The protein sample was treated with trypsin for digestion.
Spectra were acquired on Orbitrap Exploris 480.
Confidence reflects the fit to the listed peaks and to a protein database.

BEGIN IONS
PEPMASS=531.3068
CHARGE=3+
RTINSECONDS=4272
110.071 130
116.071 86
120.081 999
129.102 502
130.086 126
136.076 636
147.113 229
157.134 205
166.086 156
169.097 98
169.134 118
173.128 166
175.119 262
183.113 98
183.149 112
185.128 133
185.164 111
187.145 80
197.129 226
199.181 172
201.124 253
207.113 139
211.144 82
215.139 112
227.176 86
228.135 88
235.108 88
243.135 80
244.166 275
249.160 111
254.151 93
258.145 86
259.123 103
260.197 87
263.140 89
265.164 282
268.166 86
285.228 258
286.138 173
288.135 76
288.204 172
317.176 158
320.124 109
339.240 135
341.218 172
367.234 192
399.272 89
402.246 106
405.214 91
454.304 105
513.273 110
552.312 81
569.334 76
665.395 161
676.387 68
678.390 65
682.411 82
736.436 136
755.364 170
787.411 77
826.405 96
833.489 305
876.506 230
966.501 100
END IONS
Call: NEQLLAAGLLDPIPK [0.90]
PTMs: none | Calculated monoisotopic mass: 1590.8981 Da | Intensity explained: 17% | Backbone bonds with an ion: 5 of 14 | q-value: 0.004 | Order not fixed by the main ion series: N1-L9, P12-I13
Interpreted peaks:
147.113  y1
244.166  y2
454.304  y4
569.334  y5
682.411  y6
129.102  y1-H2O
130.086  y1-NH3
339.240  y3-H2O
552.312  y5-NH3
665.395  y6-NH3